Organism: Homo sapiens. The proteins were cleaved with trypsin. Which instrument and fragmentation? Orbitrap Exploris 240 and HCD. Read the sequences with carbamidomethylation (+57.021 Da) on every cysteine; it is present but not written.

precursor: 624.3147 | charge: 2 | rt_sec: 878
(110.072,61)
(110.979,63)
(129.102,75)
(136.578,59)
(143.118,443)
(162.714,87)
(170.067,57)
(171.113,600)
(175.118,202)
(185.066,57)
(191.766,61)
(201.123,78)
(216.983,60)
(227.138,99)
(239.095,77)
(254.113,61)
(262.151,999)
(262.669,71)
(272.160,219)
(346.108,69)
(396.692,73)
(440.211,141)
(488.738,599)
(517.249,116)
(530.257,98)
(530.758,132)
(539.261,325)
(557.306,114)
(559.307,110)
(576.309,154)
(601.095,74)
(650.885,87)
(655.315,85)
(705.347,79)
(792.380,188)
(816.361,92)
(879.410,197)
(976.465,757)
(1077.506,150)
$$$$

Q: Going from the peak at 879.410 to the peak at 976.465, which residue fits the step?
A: The gap comes to 97.055. The residue that fits is proline (P), residue mass 97.053.

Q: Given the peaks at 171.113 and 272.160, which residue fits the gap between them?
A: The spacing of 101.047 matches threonine (T), whose residue mass is 101.048.

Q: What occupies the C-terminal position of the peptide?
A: R (arginine).

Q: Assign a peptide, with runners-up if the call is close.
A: AVTPSSEAKDSR
Posterior probability: 99%
Not ruled out: none

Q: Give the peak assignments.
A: 143.118 [a2] | 171.113 [b2] | 175.118 [y1] | 201.123 [int. VT] | 262.151 [y2] | 272.160 [b3] | 396.692 [y7²⁺] | 440.211 [y8²⁺] | 488.738 [y9²⁺] | 530.257 [y10-H2O²⁺] | 539.261 [y10²⁺] | 576.309 [y5] | 705.347 [y6] | 792.380 [y7] | 879.410 [y8] | 976.465 [y9] | 1077.506 [y10]

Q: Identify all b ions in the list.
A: b2 and b3.

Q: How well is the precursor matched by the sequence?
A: A theoretical m/z of 624.3149 puts the error at -0.4 ppm.

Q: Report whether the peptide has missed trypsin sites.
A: 1 altogether: after K9.

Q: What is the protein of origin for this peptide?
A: Ataxin-2 (ATXN2, Q99700), residues 739 to 750.